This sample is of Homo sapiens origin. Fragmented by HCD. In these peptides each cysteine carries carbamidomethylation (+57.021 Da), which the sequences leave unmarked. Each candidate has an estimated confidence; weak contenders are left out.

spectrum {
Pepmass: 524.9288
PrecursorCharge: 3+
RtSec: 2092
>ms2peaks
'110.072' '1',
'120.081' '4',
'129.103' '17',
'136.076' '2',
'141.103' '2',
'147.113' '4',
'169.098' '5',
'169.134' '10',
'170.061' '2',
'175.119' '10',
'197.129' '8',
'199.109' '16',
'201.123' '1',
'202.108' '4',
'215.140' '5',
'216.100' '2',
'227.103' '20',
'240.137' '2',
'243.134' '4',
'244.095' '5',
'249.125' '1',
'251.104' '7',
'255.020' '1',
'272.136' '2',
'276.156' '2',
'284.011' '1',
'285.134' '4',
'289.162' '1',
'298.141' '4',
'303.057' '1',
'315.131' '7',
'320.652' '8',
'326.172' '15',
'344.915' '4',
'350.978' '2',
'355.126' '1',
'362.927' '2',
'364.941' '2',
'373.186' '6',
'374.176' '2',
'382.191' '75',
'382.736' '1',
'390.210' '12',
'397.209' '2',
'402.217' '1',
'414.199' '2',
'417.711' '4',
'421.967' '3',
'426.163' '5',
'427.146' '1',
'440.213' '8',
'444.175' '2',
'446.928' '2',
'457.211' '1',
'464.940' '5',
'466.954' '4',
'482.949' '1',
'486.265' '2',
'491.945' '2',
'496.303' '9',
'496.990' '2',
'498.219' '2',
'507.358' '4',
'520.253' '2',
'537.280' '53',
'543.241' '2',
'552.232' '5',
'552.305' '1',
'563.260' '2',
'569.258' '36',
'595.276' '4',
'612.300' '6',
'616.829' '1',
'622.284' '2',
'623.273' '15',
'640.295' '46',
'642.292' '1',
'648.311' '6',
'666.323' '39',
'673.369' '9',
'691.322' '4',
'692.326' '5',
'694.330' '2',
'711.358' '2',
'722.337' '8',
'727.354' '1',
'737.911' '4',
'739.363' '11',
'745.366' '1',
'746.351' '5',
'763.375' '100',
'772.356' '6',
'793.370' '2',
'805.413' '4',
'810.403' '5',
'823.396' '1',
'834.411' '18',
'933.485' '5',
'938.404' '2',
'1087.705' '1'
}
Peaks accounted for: 175.12: y1, 289.16: y2, 390.21: y3, 537.28: y4, 666.32: y5, 763.38: y6, 382.19: y6²⁺, 834.41: y7, 417.71: y7²⁺, 933.49: y8, 197.13: b2, 326.17: b3, 440.21: b4, 569.26: b5, 640.30: b6, 739.36: b7, 810.40: b8, 272.14: y2-NH3, 373.19: y3-NH3, 520.25: y4-NH3, 648.31: y5-H2O, 745.37: y6-H2O, 746.35: y6-NH3, 552.23: b5-NH3, 622.28: b6-H2O, 623.27: b6-NH3, 722.34: b7-NH3, 793.37: b8-NH3, 169.13: a2, 612.30: a6, 141.10: internal AP-CO, 169.10: internal AP, 199.11: internal PE-CO, 216.10: internal TN, 227.10: internal PE, 244.10: internal EN, 249.13: internal FT, 298.14: internal APE, 315.13: internal NEA, 397.21: internal VAPE, 414.20: internal NEAV, 444.18: internal ENEA, 120.08: immonium F
Matches:
- PVENEAVAPEFTNR: 0.99
Molecular formula: C68H105N19O24
Theoretical neutral mass: 1571.7580 Da
Backbone bonds with an ion: 12 of 13
Source protein: Large ribosomal subunit protein uL18m (MRPL18, Q9H0U6)
Protein's organism: Homo sapiens
Observed mass: 1571.765 Da